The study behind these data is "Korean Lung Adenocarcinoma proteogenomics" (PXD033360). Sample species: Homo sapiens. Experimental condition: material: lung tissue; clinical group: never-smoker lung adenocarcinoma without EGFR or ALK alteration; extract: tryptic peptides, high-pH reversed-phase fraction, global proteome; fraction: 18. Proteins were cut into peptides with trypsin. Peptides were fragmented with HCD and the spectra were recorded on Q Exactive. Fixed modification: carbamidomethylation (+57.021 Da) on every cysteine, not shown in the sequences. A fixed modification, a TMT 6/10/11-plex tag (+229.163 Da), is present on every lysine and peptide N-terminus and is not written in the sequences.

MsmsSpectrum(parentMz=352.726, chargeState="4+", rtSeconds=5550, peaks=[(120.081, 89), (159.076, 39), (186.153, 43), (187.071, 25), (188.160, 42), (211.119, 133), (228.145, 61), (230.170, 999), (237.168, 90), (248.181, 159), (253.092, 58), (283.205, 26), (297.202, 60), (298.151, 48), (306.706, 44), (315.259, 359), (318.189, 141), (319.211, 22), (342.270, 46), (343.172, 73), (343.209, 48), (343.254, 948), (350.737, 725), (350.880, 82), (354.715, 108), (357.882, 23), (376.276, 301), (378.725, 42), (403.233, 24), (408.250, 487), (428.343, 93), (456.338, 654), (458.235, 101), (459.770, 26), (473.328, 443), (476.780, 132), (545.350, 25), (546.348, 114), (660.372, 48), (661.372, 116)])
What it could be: {"LLHDARPK": "99%"}
Modifications: only the fixed ones; Chemical formula: C58[13C]8H112N16[15N]2O15; Calculated mass: 1406.8764 Da; Share of listed intensity explained: 83%; Backbone bonds with an ion: 6 of 7; Protein: DNA (cytosine-5)-methyltransferase 3A (DNMT3A, Q9Y6K1); Neutral mass: 1406.875 Da; Order not shown by the fragments: A5-R6
Matched peaks:
159.076 → internal DA-CO
187.071 → internal DA
228.145 → internal AR
230.170 → tag ion
237.168 → y2++
253.092 → internal HD
297.202 → b3++
306.706 → y3-NH3++
315.259 → a1
318.189 → y6+++
343.172 → internal DAR
343.254 → b1
350.737 → y4++
354.715 → b4++
376.276 → y1
408.250 → y5++
428.343 → a2
456.338 → b2
459.770 → b6-NH3++
473.328 → y2
476.780 → y6++